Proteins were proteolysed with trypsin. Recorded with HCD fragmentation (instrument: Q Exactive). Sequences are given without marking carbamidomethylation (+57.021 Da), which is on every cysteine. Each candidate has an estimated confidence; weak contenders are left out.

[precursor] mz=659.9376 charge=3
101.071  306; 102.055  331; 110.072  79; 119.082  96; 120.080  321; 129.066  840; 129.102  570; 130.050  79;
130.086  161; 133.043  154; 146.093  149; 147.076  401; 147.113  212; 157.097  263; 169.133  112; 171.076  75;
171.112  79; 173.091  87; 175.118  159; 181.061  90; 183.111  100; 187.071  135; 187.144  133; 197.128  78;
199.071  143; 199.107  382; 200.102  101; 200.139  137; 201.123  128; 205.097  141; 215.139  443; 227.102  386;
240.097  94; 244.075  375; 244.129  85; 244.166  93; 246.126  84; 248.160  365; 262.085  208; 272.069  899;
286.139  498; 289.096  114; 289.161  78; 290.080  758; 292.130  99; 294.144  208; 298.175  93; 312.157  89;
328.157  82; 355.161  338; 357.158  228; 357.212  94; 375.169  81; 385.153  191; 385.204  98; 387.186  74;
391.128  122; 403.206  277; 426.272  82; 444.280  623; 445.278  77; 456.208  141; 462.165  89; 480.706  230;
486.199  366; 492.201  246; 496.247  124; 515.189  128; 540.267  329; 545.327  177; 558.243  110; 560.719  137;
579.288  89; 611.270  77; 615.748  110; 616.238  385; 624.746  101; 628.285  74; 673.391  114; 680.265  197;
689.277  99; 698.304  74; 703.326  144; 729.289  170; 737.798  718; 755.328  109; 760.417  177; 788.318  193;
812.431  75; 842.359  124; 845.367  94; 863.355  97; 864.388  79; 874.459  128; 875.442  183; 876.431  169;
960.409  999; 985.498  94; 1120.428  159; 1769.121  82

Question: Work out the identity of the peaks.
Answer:
- y1+, 175.118
- y2+, 289.161
- y3+, 403.206
- y4+, 540.267
- y5+, 703.326
- y6+, 863.355
- y7+, 960.409
- y7++, 480.706
- y8+, 1120.428
- y8++, 560.719
- y9++, 624.746
- y10++, 689.277
- y11++, 737.798
- b2+, 290.080
- b12++, 788.318
- y9-NH3++, 616.238
- y10-H2O++, 680.265
- y11-NH3++, 729.289
- b2-H2O+, 272.069
- b3-H2O+, 385.153
- b4-H2O+, 486.199
- a1+, 102.055
- a2+, 262.085
- a3+, 375.169
- PEQ internal, 355.161
- TPEQ internal, 456.208
- PEQC internal, 515.189
- imm(Q), 101.071
- imm(H), 110.072
- imm(C(cam)), 133.043

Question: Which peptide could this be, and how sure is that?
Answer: ECITPEQCPCYHNNR
How sure: 0.99

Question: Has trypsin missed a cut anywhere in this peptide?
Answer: It has none.